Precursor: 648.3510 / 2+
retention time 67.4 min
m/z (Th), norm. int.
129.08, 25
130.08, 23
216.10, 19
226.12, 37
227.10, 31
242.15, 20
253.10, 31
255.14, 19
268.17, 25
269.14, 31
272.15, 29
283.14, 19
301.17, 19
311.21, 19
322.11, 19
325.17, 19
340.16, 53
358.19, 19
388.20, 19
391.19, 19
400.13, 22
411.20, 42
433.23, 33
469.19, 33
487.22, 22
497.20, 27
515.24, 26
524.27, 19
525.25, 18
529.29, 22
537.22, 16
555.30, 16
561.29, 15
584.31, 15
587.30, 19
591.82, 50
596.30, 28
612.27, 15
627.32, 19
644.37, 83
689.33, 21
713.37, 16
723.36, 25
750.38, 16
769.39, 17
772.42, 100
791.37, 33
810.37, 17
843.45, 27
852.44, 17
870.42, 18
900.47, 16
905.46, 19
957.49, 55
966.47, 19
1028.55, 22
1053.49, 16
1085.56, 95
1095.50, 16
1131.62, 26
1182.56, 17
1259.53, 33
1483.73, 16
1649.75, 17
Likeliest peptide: LPGAGGAPEIAGSAK
Confidence: confident, 99%
Mods: none; Elemental formula: C56H94N16O19; Precursor error: -0.5 ppm; Intensity explained: 35%; Backbone bonds with an ion: 9 of 14; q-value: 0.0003; Neutral mass: 1294.687 Da; Order not shown by the fragments: P8-E9, A11-K15
Identified fragments: y8+ 772.42 | y13+ 1085.56 | y11+ 957.49 | internal-PGAGG 340.16 | y14++ 591.82 | internal-PGAGGA 411.20 | y5+ 433.23 | y9+ 843.45 | b3+ 268.17 | y12+ 1028.55 | y6-NH3+ 529.29 | internal-AGS 216.10 | b7+ 524.27 | y10+ 900.47 | b9+ 750.38

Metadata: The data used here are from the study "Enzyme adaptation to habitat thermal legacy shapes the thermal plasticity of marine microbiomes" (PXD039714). Sediment microbial proteins extracted, stacking SDS-PAGE gel, in-gel trypsin digestion, C18 StageTip desalting, nanoLC C18 (75 µm x 15 cm) on TripleTOF 5600, searched against site metagenomes. Recorded for this sample: organism: marine sediment microbial community; material: marine sediment proteome. The peptides come from proteins digested with trypsin. The instrument used was TripleTOF 5600.